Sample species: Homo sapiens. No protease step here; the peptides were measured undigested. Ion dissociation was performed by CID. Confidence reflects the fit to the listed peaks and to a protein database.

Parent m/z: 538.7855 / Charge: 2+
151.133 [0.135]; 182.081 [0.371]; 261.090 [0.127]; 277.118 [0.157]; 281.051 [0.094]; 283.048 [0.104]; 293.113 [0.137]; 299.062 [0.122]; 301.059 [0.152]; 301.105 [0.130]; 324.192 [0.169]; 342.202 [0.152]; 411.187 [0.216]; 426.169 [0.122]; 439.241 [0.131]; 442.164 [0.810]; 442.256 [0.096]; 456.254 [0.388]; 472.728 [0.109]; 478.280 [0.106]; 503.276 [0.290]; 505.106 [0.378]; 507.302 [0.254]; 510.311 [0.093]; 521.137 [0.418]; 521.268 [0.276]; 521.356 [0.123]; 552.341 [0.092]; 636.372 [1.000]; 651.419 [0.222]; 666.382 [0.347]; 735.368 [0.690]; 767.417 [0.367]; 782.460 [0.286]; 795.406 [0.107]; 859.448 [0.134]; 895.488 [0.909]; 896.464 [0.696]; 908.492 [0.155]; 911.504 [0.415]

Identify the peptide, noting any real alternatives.
EVLPINTQY [very strong]

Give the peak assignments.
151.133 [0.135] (?); 182.081 [0.371] (y1); 261.090 [0.127] (?); 277.118 [0.157] (?); 281.051 [0.094] (?); 283.048 [0.104] (?); 293.113 [0.137] (y2-NH3); 299.062 [0.122] (?); 301.059 [0.152] (?); 301.105 [0.130] (?); 324.192 [0.169] (b3-H2O); 342.202 [0.152] (b3); 411.187 [0.216] (y3); 426.169 [0.122] (?); 439.241 [0.131] (?); 442.164 [0.810] (?); 442.256 [0.096] (?); 456.254 [0.388] (?); 472.728 [0.109] (?); 478.280 [0.106] (?); 503.276 [0.290] (?); 505.106 [0.378] (?); 507.302 [0.254] (?); 510.311 [0.093] (?); 521.137 [0.418] (?); 521.268 [0.276] (?); 521.356 [0.123] (?); 552.341 [0.092] (b5); 636.372 [1.000] (?); 651.419 [0.222] (?); 666.382 [0.347] (b6); 735.368 [0.690] (y6); 767.417 [0.367] (?); 782.460 [0.286] (?); 795.406 [0.107] (?); 859.448 [0.134] (?); 895.488 [0.909] (b8); 896.464 [0.696] (?); 908.492 [0.155] (?); 911.504 [0.415] (?)
Likely also present: APLKLQMEF, charge 2, m/z 538.80; its peaks: y3 426.17, b6 651.42, b7 782.46, y6 795.41, y7 908.49, b8 911.50